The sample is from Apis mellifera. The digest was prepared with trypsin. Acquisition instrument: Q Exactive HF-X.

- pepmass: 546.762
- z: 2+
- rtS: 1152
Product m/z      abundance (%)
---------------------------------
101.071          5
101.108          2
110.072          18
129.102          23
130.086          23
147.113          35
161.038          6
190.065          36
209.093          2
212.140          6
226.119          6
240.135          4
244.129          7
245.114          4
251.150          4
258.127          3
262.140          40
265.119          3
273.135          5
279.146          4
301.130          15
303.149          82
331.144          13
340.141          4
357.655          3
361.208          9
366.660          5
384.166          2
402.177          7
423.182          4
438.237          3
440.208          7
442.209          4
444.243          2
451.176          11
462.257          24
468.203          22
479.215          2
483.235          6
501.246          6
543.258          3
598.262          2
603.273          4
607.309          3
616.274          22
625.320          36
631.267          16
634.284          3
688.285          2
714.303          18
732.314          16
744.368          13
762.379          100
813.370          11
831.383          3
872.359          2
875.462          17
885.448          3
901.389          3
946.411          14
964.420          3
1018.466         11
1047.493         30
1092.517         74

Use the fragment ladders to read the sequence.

At charge 2+, a precursor m/z of 546.762 gives a neutral mass of 1091.509 Da.

y series, read from the C-terminus, beginning at water plus a proton (19.018):
y1 147.113: +128.095 = K
y2 262.140: +115.027 = D
y3 361.208: +99.068 = V
y4 462.257: +101.049 = T
y5 625.320: +163.063 = Y
y6 762.379: +137.059 = H
y7 875.462: +113.083 = L/I
From the final y ion to the full peptide (MH+): 217.05 = C(+57.02) with the terminal +57.02

b ladder (N-terminus first), start = proton (1.007):
b(n) 331.144: +330.137 = an unassigned stretch
b(n) 468.203: +137.059 = H
b(n) 631.267: +163.064 = Y
b(n) 732.314: +101.047 = T
b(n) 831.383: +99.069 = V
b(n) 946.411: +115.028 = D
MH+ - H2O - last b ion: 128.10 = K

The match is [Carbamidomethyl]-C[Carbamidomethyl]LHYTVDK (calculated mass 1091.507 Da). The steps do not tell L from I, so the letters chosen there are not shown by the ladders.

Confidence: 0.90
Marked peaks:
  101.108 immonium K
  110.072 immonium H
  129.102 y1-H2O
  130.086 y1-NH3
  147.113 y1
  190.065 a1
  244.129 y2-H2O
  245.114 y2-NH3
  251.150 int. LH
  262.140 y2
  265.119 int. YT
  273.135 int. HY-CO
  301.130 int. HY
  303.149 a2
  331.144 b2
  357.655 b5-H2O^2+
  361.208 y3
  366.660 b5^2+
  384.166 int. HYT-H2O
  402.177 int. HYT
  438.237 y7^2+
  440.208 a3
  444.243 y4-H2O
  462.257 y4
  468.203 b3
  479.215 int. YTVD
  501.246 int. HYTV
  603.273 a4
  607.309 y5-H2O
  625.320 y5
  631.267 b4
  714.303 b5-H2O
  732.314 b5
  744.368 y6-H2O
  762.379 y6
  813.370 b6-H2O
  831.383 b6
  875.462 y7
  946.411 b7
  1092.517 prec